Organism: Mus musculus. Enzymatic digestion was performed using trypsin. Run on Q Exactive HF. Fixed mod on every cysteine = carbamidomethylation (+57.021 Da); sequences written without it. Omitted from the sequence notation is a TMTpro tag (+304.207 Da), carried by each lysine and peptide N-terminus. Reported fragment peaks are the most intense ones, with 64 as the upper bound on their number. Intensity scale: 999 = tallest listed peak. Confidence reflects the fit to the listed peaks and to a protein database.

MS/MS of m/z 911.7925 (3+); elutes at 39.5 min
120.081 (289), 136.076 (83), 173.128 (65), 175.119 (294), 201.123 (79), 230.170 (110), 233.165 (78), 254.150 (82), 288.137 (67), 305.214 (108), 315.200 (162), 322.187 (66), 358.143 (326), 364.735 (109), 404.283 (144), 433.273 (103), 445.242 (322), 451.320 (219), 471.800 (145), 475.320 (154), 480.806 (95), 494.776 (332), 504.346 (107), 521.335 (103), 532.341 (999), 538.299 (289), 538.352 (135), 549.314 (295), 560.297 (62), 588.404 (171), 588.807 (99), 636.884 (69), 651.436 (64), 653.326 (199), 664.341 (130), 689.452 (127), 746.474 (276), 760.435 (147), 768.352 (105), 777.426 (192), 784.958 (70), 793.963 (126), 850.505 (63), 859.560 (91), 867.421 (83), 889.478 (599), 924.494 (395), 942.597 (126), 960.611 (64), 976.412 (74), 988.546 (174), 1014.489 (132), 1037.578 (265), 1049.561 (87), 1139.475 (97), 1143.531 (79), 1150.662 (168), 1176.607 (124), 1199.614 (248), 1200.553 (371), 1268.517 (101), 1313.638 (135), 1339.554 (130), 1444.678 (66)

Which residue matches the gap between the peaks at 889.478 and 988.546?
Observed 99.068, residue mass 99.068, matched to valine (V).

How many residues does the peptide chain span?
22 amino acid residues.

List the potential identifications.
{"AGVPMEVMGLMLGEFVDDYTVR": "99%"}

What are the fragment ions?
y1 175.119, y4 538.299, y5 653.326, y6 768.352, y7 867.421, y8 1014.489, y9 1143.531, y10 1200.553, y11 1313.638, y12 1444.678, b2 433.273, b3 532.341, b5 760.435, b6 889.478, b7 988.546, b9 1176.607, a3 504.346, int TV-CO 173.128, int TV 201.123, int GVP 254.150, int VMG 288.137, int PME 358.143, imm. F 120.081, imm. Y 136.076, intact tag 305.214
Probably co-isolated: VALTGLTVAEYFRDQEGQDVLLFIDNIFR, charge 4, m/z 912.49; its peaks: y2 322.187, b2 475.320, y4 549.314, b3 588.404, y5 664.341, b4 689.452, b5 746.474, y6 777.426, b6 859.560, y7 924.494, b7 960.611, y8 1037.578, y9 1150.662